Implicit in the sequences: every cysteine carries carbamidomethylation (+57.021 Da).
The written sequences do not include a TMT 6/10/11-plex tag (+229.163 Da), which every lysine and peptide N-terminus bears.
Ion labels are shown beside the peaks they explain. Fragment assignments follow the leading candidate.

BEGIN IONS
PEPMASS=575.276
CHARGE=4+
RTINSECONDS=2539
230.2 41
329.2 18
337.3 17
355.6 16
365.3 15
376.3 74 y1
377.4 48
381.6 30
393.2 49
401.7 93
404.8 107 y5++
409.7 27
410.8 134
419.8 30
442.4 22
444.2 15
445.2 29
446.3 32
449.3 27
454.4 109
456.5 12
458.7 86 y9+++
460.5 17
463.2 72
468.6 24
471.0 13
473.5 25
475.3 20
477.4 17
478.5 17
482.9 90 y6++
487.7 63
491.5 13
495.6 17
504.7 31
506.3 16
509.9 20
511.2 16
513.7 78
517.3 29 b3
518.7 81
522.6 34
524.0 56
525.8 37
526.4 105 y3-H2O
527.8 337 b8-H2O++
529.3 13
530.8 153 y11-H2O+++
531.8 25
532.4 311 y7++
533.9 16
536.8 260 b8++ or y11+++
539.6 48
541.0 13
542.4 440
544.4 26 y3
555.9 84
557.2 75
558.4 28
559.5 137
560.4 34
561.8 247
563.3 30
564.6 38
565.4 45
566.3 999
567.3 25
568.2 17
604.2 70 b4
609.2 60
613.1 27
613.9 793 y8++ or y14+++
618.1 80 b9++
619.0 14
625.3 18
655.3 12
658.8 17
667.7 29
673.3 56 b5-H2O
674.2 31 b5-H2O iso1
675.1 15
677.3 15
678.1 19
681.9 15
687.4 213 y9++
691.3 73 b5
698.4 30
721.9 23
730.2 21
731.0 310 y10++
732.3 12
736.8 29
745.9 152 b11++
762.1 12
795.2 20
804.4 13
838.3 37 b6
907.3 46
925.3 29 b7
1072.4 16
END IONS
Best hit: DDGSSM[Oxidation]SFYVRPS[Phospho]PAK
Certainty: very strong
Close rivals: nothing close
Modifications: oxidation on M6 and phosphorylation on S13
Formula: C91[13C]8H155N22[15N]2O34PS
Calculated mass: 2297.0805 Da
Backbone bonds with an ion: 10 of 15
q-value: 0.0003
Species: Homo sapiens
Residues the ladder does not order: D1-G3, F8-Y9, P12-S13, P14-A15

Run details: The sample derives from Homo sapiens. Conditions of this sample: strain: HEK293T; material: cells; extract: phosphopeptide enrichment (Fe-NTA); fraction: 5. Proteolytic enzyme: trypsin. Instrument: Orbitrap Fusion Lumos, CID. Fragment tolerance: 0.5 m/z.